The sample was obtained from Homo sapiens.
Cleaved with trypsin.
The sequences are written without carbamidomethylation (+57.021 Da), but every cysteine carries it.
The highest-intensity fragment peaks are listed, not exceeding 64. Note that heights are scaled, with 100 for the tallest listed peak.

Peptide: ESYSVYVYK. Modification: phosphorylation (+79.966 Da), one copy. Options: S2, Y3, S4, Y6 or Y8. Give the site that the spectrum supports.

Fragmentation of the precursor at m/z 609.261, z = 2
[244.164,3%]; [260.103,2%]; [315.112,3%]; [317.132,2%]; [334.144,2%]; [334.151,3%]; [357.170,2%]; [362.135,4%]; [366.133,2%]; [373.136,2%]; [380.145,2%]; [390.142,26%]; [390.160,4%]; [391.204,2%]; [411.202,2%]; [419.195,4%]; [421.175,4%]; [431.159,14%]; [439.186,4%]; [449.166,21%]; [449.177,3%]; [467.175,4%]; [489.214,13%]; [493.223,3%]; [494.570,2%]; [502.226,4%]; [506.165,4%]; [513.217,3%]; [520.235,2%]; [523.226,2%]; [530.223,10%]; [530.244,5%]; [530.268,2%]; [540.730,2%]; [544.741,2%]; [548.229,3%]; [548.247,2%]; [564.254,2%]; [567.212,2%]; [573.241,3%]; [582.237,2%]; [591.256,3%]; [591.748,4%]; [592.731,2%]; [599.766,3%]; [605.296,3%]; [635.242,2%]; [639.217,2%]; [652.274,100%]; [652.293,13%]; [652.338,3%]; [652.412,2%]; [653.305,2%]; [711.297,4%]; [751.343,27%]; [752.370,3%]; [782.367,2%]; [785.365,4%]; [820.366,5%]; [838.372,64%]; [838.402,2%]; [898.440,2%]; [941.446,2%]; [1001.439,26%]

Putting the modification on Y8 matches y2 at 390.142 and y3 at 489.214; putting it on Y6 does not. Compatible with y2 at 390.142, y4 at 652.274 and y5 at 751.343: Y8. Not compatible: S4. Y8, not Y3, is consistent with y4 at 652.274, y5 at 751.343 and y6 at 838.372. The modification is assigned to Y8: ESYSVYVY[Phospho]K.

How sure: 0.99
What each peak is: b3-H2O at 362.135; b3 at 380.145; y2 at 390.142; b4-H2O at 449.166; b4 at 467.175; y3 at 489.214; internal YVY[Phospho] at 506.165; y8^2 at 544.741; b5-H2O at 548.229; y4-NH3 at 635.242; y4 at 652.274; b6-H2O at 711.297; y5 at 751.343; y6-H2O at 820.366; y6 at 838.372; y7 at 1001.439